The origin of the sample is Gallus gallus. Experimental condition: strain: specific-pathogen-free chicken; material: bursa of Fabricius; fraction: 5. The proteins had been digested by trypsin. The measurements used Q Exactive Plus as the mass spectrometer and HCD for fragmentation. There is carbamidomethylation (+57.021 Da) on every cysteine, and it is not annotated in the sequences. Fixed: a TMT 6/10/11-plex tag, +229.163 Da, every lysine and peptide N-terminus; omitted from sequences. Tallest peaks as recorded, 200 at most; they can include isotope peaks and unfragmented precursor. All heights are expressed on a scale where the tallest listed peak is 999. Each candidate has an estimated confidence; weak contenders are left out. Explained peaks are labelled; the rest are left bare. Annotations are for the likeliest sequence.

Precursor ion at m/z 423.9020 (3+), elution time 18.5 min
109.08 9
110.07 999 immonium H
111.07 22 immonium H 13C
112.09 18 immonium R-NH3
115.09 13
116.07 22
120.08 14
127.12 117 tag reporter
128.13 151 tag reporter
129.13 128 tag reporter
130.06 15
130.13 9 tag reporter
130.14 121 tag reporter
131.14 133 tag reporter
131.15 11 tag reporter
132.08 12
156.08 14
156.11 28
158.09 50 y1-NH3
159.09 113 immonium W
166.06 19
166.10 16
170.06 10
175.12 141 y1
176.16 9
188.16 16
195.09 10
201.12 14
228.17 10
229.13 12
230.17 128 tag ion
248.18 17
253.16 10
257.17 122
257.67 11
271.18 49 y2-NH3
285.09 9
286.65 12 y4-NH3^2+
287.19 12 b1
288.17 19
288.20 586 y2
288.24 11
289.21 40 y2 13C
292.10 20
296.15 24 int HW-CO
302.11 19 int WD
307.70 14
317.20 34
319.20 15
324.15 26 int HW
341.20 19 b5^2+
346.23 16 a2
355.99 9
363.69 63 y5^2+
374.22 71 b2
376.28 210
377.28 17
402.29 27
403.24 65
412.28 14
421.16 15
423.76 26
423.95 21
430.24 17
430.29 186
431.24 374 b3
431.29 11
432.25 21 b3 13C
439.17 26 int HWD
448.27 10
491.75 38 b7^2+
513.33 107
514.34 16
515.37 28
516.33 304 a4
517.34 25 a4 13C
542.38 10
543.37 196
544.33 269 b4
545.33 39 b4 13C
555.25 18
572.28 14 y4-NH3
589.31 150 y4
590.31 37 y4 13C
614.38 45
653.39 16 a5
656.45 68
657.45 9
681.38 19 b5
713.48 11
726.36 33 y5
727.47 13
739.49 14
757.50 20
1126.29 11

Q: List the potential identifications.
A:
  GSGIHWDLR (high, 99%)
Apparently also in the isolation window: SLILTHK/3 at m/z 423.95, with y1 at 376.28, b2 at 430.29, y2 at 513.33, b3 at 543.37, y3 at 614.38, b4 at 656.45, y4 at 727.47, b5 at 757.50